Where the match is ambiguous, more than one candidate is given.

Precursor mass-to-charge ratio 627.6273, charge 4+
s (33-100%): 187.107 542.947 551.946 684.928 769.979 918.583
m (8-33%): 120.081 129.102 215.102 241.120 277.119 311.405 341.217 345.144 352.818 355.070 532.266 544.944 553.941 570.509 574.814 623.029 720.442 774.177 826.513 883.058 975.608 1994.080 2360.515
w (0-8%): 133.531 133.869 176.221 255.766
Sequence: DVGSAELALLVAPGKPRPGKPLPPK
Reliability: fairly confident, 90%
Monoisotopic mass: 2506.4635 Da | Intensity explained: 48% | Bond coverage: 8 of 24 | Protein match: Zinc finger protein 488 (ZNF488, Q96MN9) | Residues whose order the peaks leave open: D1-V2, G3-L7, P13-L22, P23-K25
Fragment ions: a2 187.107; y15(2+) 769.979; y13(2+) 684.928; y18(2+) 918.583; y14(2+) 720.442; y17(2+) 883.058; y16(2+) 826.513; y3 341.217; y1-H2O 129.102; b2 215.102

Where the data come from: Sample origin: Homo sapiens. Protein digestion was performed with trypsin. The peptide ions were fragmented by HCD.